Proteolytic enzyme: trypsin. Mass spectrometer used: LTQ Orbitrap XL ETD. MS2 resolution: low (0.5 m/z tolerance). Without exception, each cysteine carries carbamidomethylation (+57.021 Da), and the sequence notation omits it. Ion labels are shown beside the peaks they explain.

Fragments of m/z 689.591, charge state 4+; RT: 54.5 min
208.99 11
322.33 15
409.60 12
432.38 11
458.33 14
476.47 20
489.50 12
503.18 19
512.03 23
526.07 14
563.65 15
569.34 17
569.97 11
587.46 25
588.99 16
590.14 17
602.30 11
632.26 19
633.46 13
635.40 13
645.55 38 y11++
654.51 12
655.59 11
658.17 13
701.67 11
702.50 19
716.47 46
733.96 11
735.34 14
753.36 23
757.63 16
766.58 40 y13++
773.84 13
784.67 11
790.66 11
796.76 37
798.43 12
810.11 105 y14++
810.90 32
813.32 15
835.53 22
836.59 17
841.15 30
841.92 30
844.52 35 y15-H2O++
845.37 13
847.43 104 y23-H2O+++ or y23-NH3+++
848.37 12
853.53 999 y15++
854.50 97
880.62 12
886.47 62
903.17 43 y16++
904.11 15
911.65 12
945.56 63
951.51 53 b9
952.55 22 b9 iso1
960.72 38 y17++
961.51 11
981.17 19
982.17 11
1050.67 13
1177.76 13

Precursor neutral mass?
Neutral mass: 2754.335 Da; formula: (m/z − 1.00728) × 4.

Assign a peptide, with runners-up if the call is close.
VVGLHQTTDVSSEIIHDEYEAIDGK
Conf.: 0.99

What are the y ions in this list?
y11, y13, y14, y15, y16 and y17.

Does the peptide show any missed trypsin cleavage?
Count: 0.